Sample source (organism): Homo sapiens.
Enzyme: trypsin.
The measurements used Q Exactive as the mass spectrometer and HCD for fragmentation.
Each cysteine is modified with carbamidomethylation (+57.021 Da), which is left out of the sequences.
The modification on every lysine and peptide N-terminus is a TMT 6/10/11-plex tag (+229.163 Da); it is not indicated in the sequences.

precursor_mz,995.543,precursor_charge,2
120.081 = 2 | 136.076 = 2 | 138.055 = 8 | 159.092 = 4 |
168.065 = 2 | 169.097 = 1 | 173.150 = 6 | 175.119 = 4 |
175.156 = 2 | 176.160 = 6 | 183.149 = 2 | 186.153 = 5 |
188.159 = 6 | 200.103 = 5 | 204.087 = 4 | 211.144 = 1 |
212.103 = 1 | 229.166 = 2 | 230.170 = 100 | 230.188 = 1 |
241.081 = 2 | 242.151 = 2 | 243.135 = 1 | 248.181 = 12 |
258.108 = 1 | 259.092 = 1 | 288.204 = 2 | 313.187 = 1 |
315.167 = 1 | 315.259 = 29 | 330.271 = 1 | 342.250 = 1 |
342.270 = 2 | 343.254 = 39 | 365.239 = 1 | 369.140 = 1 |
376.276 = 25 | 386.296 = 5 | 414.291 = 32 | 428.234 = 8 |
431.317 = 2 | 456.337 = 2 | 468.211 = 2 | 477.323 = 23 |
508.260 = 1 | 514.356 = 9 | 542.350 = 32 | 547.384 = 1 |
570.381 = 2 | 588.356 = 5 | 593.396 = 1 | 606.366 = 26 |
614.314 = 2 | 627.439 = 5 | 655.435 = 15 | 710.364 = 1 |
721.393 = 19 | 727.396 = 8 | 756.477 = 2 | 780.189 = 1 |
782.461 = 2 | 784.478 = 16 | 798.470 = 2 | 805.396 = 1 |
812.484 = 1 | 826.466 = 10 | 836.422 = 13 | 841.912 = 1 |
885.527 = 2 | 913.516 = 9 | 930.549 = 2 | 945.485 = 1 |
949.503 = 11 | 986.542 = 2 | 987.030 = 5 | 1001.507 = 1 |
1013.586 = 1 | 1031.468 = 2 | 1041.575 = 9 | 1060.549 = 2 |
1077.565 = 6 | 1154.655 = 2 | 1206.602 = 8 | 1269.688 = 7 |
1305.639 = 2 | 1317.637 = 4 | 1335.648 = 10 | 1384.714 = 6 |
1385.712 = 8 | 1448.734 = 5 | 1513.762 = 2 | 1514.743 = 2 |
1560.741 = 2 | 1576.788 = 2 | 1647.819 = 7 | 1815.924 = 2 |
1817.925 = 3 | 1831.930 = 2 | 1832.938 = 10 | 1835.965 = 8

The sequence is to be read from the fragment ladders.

A neutral mass of 1989.071 Da follows from the precursor at m/z 995.543 with charge 2+.

y ions, from the C-terminus, starting at water plus a proton (19.018):
y1 376.276: +357.258 = K(+229.16)
y2 477.323: +101.047 = T
y3 606.366: +129.043 = E
y4 721.393: +115.027 = tentatively D
y5 836.422: +115.029 = D
y6 949.503: +113.081 = L/I
y7 1077.565: +128.062 = Q
y8 1206.602: +129.037 = E
y9 1335.648: +129.046 = E
y10 1448.734: +113.086 = L/I
y11 1576.788: +128.054 = Q
y12 1647.819: +71.031 = A
Step from the final y ion to the whole peptide (MH+): 342.26 = L/I with the terminal +229.16

Beginning at a proton (1.007), read the b ions from the N-terminus:
b1 343.254: +342.247 = L/I with the terminal +229.16
b2 414.291: +71.037 = A
b3 542.350: +128.059 = Q
b4 655.435: +113.085 = L/I
b5 784.478: +129.043 = E
b6 913.516: +129.038 = E
b7 1041.575: +128.059 = Q
b8 1154.655: +113.080 = L/I
b9 1269.688: +115.033 = D
b10 1384.714: +115.026 = tentatively D
b11 1513.762: +129.048 = E
Remaining mass between the last b ion and MH+ - H2O: 458.31 = maybe K(+229.16) + T; order not shown

Together the steps give LAQLEEQLD{115.026}ETK, with each open stretch written as its mass. Any L could be I.

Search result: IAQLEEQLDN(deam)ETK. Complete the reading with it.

115.026 = N(deam) (calculated 115.027)
Total: 1989.067 Da calculated, 1989.071 Da from the precursor.

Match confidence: 99%
Fragment assignments: int. AQ at 200.103 | whole tag at 230.170 | int. EE-H2O at 241.081 | int. QL at 242.151 | int. LE at 243.135 | int. EQ at 258.108 | int. EE at 259.092 | int. AQL at 313.187 | a1+ at 315.259 | b1+ at 343.254 | y1+ at 376.276 | a2+ at 386.296 | b2+ at 414.291 | y2+ at 477.323 | a3+ at 514.356 | b3+ at 542.350 | y3-H2O+ at 588.356 | y3+ at 606.366 | a4+ at 627.439 | b4+ at 655.435 | y4+ at 721.393 | a5+ at 756.477 | b5+ at 784.478 | y5+ at 836.422 | a6+ at 885.527 | b6+ at 913.516 | y6+ at 949.503 | p-H2O++ at 986.542 | p-NH3++ at 987.030 | a7+ at 1013.586 | b7+ at 1041.575 | y7+ at 1077.565 | b8+ at 1154.655 | y8+ at 1206.602 | b9+ at 1269.688 | y9-H2O+ at 1317.637 | y9+ at 1335.648 | b10+ at 1384.714 | b10+ isotope at 1385.712 | y10+ at 1448.734 | b11+ at 1513.762 | y11+ at 1576.788 | y12+ at 1647.819